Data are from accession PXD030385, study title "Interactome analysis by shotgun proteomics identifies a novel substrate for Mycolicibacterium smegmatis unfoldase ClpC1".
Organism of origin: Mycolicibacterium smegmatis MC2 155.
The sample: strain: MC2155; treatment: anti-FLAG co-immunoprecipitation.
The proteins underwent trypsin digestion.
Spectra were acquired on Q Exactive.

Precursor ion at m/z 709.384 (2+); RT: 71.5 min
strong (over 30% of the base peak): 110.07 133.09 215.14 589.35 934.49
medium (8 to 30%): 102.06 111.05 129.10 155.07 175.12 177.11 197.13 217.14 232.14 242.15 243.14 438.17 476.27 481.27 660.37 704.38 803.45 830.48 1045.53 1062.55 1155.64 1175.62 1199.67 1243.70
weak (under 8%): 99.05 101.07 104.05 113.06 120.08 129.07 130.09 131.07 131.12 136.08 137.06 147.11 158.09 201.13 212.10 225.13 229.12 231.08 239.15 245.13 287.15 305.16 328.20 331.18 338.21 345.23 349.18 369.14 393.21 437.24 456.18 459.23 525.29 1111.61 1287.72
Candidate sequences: {"EIIQMVDLMIGR": "99%"}
Chemical formula: C61H108N16O18S2
Calculated mass: 1416.7469 Da
Matched intensity: 39%
Backbone bonds with an ion: 10 of 11
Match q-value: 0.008
Protein: ATP-dependent Clp protease ATP-binding subunit ClpC1 (clpC1, A0R574)
Precursor neutral mass: 1416.753 Da
Order not shown by the fragments: E1-I2
Interpreted peaks:
101.07: imm(Q)
102.06: a1
104.05: imm(M)
158.09: y1-NH3
175.12: y1
215.14: a2
225.13: b2-H2O
232.14: y2
243.14: b2
328.20: y3-NH3
338.21: b3-H2O
345.23: y3
459.23: int(MVDL)
476.27: y4
589.35: y5
704.38: y6
803.45: y7
934.49: y8
1045.53: y9-NH3
1062.55: y9
1175.62: y10